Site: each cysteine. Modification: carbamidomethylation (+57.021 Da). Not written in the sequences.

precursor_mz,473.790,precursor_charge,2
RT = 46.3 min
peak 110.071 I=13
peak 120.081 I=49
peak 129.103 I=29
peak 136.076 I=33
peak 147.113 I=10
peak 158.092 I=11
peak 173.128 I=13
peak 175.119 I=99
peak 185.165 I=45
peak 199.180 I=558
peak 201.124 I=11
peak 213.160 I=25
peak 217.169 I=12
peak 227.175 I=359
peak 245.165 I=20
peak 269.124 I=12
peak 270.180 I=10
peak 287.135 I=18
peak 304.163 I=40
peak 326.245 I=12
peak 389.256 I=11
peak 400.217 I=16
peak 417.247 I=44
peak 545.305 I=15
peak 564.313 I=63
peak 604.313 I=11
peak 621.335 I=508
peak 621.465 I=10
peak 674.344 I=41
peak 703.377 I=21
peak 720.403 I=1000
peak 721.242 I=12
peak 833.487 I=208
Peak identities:
175.12	y1
304.16	y2
417.25	y3
564.31	y4
621.34	y5
720.40	y6
833.49	y7
227.18	b2
326.25	b3
158.09	y1-NH3
287.14	y2-NH3
400.22	y3-NH3
604.31	y5-NH3
703.38	y6-NH3
199.18	a2
185.17	int. LV-CO
213.16	int. LV
270.18	int. LVG
120.08	Imm-F
Best match: ILVGFIER
Estimated confidence: 0.99
Modified residues: none; Monoisotopic mass: 945.5648 Da; Explained intensity: 93%; Bond coverage: 7 of 7

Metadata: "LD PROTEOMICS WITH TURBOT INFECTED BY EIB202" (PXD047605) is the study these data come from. This one is from Scophthalmus maximus. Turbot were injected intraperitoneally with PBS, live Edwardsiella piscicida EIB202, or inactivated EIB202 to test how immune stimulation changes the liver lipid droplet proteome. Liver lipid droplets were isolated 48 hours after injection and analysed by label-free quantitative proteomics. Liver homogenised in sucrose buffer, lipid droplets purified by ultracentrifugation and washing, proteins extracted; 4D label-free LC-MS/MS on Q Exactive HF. Peptides were produced with trypsin as the protease. Recorded with HCD fragmentation (instrument: Q Exactive HF).